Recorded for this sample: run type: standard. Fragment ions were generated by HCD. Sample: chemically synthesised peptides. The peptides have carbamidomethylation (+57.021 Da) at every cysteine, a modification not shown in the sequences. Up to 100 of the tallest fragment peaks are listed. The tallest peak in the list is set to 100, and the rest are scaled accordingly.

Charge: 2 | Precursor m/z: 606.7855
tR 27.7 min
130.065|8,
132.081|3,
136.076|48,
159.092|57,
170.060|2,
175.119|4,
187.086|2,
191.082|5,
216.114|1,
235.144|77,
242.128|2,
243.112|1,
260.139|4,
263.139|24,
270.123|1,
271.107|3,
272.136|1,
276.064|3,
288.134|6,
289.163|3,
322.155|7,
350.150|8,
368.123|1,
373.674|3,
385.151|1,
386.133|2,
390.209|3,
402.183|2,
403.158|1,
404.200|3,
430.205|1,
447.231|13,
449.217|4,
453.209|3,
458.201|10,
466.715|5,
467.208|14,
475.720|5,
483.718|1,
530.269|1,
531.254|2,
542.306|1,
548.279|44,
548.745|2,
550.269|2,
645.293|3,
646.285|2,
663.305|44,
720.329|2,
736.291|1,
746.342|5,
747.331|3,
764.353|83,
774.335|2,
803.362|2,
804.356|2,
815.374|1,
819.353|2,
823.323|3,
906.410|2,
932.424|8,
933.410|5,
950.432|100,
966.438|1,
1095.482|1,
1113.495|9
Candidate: VYWTDTGTNR
How sure: firm, 99%
Alternatives: n/a
PTMs: none
Chemical formula: C53H77N15O18
Peak identities: 136.076 [imm(Y)] | 159.092 [imm(W)] | 175.119 [y(1)] | 235.144 [a(2)] | 260.139 [internal-WT-CO] | 263.139 [b(2)] | 270.123 [internal-WT-H2O] | 272.136 [y(2)-NH3] | 288.134 [internal-WT] | 289.163 [y(2)] | 322.155 [internal-YW-CO] | 350.150 [internal-YW] | 373.674 [y(7)-H2O++] | 385.151 [internal-WTD-H2O] | 390.209 [y(3)] | 403.158 [internal-WTD] | 430.205 [y(4)-NH3] | 447.231 [y(4)] | 449.217 [b(3)] | 466.715 [y(8)-H2O++] | 467.208 [y(8)-NH3++] | 475.720 [y(8)++] | 530.269 [y(5)-H2O] | 531.254 [y(5)-NH3] | 548.279 [y(5)] | 550.269 [b(4)] | 645.293 [y(6)-H2O] | 646.285 [y(6)-NH3] | 663.305 [y(6)] | 746.342 [y(7)-H2O] | 747.331 [y(7)-NH3] | 764.353 [y(7)] | 932.424 [y(8)-H2O] | 933.410 [y(8)-NH3] | 950.432 [y(8)] | 1095.482 [y(9)-H2O] | 1113.495 [y(9)]